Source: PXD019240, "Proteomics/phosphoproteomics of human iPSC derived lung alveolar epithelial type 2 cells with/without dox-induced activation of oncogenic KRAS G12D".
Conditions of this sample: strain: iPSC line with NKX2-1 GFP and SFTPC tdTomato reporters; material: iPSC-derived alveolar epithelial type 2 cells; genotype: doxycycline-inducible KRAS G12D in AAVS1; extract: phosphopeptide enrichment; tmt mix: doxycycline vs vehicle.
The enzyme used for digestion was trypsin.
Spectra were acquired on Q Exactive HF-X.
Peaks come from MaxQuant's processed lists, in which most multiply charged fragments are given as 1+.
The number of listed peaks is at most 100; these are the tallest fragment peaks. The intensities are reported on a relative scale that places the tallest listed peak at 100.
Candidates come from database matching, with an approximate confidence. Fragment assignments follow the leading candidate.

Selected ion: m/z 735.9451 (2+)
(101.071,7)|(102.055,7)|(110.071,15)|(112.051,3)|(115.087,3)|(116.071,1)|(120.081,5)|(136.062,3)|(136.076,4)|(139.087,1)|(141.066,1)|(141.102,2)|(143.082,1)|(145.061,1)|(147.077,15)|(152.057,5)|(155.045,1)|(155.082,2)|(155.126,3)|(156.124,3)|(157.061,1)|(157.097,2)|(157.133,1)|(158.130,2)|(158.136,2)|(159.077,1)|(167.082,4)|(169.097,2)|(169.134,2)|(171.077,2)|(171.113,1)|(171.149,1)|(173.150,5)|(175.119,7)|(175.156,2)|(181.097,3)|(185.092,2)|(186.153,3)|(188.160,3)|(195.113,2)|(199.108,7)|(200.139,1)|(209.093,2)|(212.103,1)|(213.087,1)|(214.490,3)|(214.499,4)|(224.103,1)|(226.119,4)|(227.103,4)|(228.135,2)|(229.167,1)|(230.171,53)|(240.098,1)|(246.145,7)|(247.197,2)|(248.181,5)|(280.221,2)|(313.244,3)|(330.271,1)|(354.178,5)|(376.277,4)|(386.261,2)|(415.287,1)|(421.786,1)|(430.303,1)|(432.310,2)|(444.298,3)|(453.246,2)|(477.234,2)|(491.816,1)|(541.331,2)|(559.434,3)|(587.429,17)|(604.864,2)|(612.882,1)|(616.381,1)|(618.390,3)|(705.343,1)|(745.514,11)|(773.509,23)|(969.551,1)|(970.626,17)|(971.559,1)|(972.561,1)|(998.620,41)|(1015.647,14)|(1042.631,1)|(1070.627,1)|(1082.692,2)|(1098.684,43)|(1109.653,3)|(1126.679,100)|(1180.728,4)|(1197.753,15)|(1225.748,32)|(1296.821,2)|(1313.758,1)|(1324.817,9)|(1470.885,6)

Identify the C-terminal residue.
Q = glutamine.

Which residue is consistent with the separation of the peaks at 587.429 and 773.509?
Observed difference: 186.080. Matching residue: tryptophan (W). Residue mass: 186.079.

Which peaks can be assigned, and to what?
147.077 -> y1 +Q, 246.145 -> y2 +V, 587.429 -> b1 +[+229.1629]-K[+229.1629], 773.509 -> b2 +W, 998.620 -> b4 +PQ, 1126.679 -> b5 +Q, 1225.748 -> b6 +V, 1324.817 -> b7 +V, 228.135 -> y2-H2O, 1109.653 -> b5-NH3, 604.864 -> b6-NH3^2, 559.434 -> a1, 745.514 -> a2, 970.626 -> a4, 1098.684 -> a5, 1197.753 -> a6, 1296.821 -> a7, 1470.885 -> parent, 226.119 -> internal-PQ, 354.178 -> internal-PQQ, 453.246 -> internal-PQQV, 101.071 -> imm Q, 230.171 -> cleaved tag

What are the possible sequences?
[+229.1629]-K[+229.1629]WPQQVVQ
Probability correct: 0.95

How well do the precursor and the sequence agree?
Compared with the calculated m/z (735.9453), the error amounts to -0.3 ppm.